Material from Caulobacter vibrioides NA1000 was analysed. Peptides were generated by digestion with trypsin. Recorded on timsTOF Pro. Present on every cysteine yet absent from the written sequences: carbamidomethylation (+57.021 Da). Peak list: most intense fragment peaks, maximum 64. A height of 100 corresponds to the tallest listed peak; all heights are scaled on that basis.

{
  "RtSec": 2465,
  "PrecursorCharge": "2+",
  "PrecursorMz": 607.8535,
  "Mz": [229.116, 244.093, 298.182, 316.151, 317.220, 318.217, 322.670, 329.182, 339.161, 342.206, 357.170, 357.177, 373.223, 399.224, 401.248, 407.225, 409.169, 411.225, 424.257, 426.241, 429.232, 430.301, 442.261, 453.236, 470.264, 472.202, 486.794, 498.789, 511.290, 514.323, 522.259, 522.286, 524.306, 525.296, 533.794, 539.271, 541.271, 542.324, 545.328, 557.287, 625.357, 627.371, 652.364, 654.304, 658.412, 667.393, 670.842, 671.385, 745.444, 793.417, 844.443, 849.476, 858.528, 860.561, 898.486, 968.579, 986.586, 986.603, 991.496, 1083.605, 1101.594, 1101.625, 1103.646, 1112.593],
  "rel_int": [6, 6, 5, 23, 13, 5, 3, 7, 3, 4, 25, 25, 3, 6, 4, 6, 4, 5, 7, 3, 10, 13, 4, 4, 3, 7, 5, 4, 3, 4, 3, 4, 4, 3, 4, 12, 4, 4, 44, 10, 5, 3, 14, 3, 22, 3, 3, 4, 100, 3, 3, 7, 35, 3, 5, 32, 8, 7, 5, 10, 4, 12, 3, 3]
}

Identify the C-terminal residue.
The residue is lysine (K).

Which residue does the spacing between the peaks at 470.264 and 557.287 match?
The spacing comes out at 87.023. That corresponds to serine (S), residue mass 87.032.

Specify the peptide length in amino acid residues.
Length: 11 residues.

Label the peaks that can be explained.
ion	m/z
y3 +LGK	317.22
y4 +L	430.30
y5 +D	545.33
y6 +I	658.41
y7 +S	745.44
y7²⁺	373.22
y8 +L	858.53
y9 +Q	986.59
y10 +D	1101.63
b2 +LD	229.12
b3 +Q	357.18
b4 +L	470.26
b5 +S	557.29
b8 +IDL	898.49
y9-H2O	968.58
y10-H2O	1083.61
b3-H2O	339.16
b4-NH3	453.24
b6-H2O	652.36
a3	329.18
DQ internal	244.09
SID internal	316.15
DLLG internal	399.22
LSID internal	429.23

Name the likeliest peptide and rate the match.
LDQLSIDLLGK
Reliability: 99%

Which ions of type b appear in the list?
b2, b3, b4, b5 and b8.

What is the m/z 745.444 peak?
m/z 745.444: y7, the last 7 residues (SIDLLGK), charge 1+.